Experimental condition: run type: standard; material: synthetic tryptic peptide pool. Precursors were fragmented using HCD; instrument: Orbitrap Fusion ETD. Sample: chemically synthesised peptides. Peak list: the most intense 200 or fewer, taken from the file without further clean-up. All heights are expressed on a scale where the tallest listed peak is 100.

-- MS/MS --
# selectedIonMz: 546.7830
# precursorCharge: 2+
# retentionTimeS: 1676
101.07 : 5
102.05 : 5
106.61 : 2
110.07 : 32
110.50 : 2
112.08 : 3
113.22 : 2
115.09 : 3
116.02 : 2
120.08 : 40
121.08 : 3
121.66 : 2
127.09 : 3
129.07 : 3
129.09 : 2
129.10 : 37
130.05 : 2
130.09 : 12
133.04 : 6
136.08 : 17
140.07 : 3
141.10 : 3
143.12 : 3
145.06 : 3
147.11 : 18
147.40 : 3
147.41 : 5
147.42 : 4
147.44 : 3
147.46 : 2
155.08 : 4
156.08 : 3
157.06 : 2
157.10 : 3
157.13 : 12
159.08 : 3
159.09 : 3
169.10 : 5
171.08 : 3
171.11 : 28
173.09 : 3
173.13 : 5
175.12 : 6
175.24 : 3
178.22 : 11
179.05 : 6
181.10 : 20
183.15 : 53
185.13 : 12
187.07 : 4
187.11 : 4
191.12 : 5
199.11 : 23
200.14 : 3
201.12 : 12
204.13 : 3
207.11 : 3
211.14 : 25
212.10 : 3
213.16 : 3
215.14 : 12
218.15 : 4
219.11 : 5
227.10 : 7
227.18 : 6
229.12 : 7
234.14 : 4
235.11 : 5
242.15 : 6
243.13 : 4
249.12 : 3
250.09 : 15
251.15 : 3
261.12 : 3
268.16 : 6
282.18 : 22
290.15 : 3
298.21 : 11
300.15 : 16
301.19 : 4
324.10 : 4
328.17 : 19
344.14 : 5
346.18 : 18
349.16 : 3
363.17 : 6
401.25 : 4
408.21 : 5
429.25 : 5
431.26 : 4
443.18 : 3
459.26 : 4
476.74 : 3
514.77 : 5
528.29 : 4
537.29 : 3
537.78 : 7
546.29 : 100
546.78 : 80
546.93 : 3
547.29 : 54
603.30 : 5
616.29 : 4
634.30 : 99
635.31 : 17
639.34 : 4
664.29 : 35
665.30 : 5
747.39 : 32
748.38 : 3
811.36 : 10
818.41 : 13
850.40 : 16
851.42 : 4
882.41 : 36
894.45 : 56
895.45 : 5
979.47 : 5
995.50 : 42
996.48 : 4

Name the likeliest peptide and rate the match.
PTFLPESSSK (0.99)

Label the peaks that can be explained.
y1 = 147.11, y2 = 234.14, y4 = 408.21, y6 = 634.30, y7 = 747.39, y8 = 894.45, y9 = 995.50, b2 = 199.11, b3 = 346.18, b4 = 459.26, y1-H2O = 129.10, y1-NH3 = 130.09, y6-H2O = 616.29, b2-H2O = 181.10, b3-H2O = 328.17, a2 = 171.11, a4 = 431.26, parent-H2O++ = 537.78, parent++ = 546.78, imm. E = 102.05, imm. F = 120.08, imm. F isotope = 121.08, parent++ isotope = 547.29, y6 isotope = 635.31, y7 isotope = 748.38, y8 isotope = 895.45

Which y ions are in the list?
y1, y2, y4, y6, y7, y8 and y9.

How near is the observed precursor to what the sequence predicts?
Referenced to the computed m/z of 546.7822, the error is +1.4 ppm.

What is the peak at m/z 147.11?
Ion y1 is the peak at m/z 147.11: the last residue (K), charge 1+.

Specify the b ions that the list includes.
b2, b3 and b4.